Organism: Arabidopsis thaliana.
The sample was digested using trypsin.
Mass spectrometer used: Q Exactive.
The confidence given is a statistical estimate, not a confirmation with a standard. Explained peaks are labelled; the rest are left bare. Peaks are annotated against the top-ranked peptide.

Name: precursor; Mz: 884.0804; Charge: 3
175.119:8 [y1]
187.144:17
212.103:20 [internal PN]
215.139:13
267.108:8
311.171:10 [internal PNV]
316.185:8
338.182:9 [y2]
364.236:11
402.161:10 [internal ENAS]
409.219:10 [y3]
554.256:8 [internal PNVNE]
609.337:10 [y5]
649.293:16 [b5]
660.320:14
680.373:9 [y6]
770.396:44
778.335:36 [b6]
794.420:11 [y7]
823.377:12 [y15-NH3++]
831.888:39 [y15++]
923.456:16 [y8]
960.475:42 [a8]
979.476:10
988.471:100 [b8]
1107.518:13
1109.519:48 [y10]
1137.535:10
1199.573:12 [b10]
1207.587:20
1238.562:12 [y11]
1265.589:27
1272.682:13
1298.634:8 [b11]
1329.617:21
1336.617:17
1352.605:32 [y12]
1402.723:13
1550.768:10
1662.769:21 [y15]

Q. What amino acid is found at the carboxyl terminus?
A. Arginine (R).

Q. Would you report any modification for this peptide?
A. No reportable modification.

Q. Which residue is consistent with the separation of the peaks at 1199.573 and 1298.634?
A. The interval measures 99.061 and matches valine (V), residue mass 99.068.

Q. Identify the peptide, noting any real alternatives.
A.
  RETFDEPIPNVNEGEENASIAYR: 0.99

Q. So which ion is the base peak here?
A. m/z 988.471 is due to b8, that is, the first 8 residues (RETFDEPI), charge 1+.

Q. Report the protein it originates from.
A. Eukaryotic translation initiation factor 3 subunit D (At5g44320, Q9FKV6), residues 353 to 375; number of other genes with the same peptide: 1.